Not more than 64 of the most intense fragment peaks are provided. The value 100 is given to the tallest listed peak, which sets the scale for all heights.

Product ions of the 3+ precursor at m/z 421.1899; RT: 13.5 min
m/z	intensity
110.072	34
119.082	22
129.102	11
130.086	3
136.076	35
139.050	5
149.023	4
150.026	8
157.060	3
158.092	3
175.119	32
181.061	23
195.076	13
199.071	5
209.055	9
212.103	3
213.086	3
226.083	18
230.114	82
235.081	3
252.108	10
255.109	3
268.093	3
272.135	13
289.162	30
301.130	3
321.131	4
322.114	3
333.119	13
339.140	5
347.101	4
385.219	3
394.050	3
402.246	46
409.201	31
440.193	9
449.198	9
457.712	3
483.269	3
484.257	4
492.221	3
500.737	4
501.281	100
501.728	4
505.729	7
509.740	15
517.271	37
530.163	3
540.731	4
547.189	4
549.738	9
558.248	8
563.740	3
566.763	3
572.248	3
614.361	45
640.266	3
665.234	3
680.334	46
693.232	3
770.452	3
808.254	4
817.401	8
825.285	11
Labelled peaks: y3 (402.246) | y5 (680.334) | y4 (517.271) | Imm-Y (136.076) | Imm-H (110.072) | y1 (175.119) | y6++ (409.201) | y2 (289.162) | b2-H2O (226.083) | y8++ (509.740) | y2-NH3 (272.135) | internal NH (252.108) | y9-NH3++ (558.248) | y6 (817.401) | internal SNH (339.140) | internal SNH-H2O (321.131) | y8-H2O++ (500.737) | y3-NH3 (385.219) | internal HY (301.130) | y7-NH3++ (457.712) | y9++ (566.763) | y1-NH3 (158.092)
Peptide call: ENSNHYDLNR, 99%
Precursor error: -0.4 ppm | Explained intensity: 46% | Backbone bonds with an ion: 8 of 9 | Observed mass: 1260.548 Da | Residues whose order the peaks leave open: S3-N4

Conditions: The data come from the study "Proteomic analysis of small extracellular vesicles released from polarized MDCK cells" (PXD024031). Organism(s): Canis lupus familiaris. The sample: strain: MDCK; material: small extracellular vesicles (100,000 g pellet) from conditioned medium; medium: culture medium without fetal bovine serum. Proteins were proteolysed with trypsin. The instrument used was Q Exactive.